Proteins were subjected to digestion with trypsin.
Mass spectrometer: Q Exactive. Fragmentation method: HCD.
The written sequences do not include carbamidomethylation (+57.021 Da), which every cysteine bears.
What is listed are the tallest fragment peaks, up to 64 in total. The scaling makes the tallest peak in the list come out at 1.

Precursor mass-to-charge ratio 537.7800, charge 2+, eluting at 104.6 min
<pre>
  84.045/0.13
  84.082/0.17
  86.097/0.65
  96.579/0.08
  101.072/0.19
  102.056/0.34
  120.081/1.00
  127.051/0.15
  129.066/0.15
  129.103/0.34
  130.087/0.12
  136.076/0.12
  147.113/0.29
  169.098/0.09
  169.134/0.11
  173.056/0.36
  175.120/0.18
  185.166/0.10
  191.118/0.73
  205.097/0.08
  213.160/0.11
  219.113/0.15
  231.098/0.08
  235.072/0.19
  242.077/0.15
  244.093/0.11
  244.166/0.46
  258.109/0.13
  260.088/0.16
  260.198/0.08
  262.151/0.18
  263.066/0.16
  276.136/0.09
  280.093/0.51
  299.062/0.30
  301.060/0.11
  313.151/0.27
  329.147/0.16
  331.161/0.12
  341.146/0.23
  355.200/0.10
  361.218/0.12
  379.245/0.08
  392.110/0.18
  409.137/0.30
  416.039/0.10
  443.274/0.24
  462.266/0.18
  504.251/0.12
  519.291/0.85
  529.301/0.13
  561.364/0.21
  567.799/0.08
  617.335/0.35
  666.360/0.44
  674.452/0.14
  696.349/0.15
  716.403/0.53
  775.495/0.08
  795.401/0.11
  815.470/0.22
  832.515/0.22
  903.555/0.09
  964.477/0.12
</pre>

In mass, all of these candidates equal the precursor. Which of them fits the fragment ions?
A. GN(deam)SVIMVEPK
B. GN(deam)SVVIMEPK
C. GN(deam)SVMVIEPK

Option B. b and y ions matched to peaks: 6 for A, 8 for B and 6 for C.

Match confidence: confident
Fragment matches:
mz,ion
86.097,imm. L/I
716.403,y6
244.166,y2
173.056,b2
617.335,y5
102.056,imm. E
129.103,y1-H2O
147.113,y1
341.146,b4-H2O
815.470,y7
84.082,imm. K-NH3
260.088,b3
242.077,b3-H2O
84.045,imm. E-H2O
130.087,y1-NH3
504.251,y4
355.200,y3-H2O